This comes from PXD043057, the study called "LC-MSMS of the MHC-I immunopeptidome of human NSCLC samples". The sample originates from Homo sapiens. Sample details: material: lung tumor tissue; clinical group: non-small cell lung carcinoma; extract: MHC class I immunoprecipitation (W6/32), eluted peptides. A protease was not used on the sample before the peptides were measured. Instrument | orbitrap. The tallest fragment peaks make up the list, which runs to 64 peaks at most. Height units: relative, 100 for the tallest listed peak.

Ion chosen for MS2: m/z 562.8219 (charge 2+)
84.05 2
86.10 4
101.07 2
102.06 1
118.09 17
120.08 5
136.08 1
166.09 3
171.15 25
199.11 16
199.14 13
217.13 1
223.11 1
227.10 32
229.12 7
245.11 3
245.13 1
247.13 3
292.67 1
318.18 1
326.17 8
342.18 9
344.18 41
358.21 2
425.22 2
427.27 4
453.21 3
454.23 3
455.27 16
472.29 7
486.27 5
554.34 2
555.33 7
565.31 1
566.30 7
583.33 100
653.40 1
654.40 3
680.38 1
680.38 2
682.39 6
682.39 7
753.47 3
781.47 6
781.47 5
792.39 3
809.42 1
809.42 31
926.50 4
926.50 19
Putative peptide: VVPPFLQPEV - very high
Elemental formula: C55H85N11O14
Theoretical neutral mass: 1123.6277 Da
Precursor mass error: +1.3 ppm
Share of listed intensity explained: 61%
Bonds covered: 5 of 9
From protein: Beta-casein (CSN2, P02666)
Residues: 98-107
Identified fragments:
84.05  Imm-E-H2O
86.10  Imm-L/I
101.07  Imm-Q
102.06  Imm-E
118.09  y1
120.08  Imm-F
171.15  a2
199.14  b2
229.12  y2-H2O
247.13  y2
326.17  y3-H2O
342.18  internal PPF
344.18  y3
358.21  internal PFL
454.23  y4-H2O
455.27  internal PPFL
486.27  internal PFLQ
583.33  internal PPFLQ
653.40  b6
680.38  internal PPFLQP
753.47  a7
781.47  b7
926.50  y8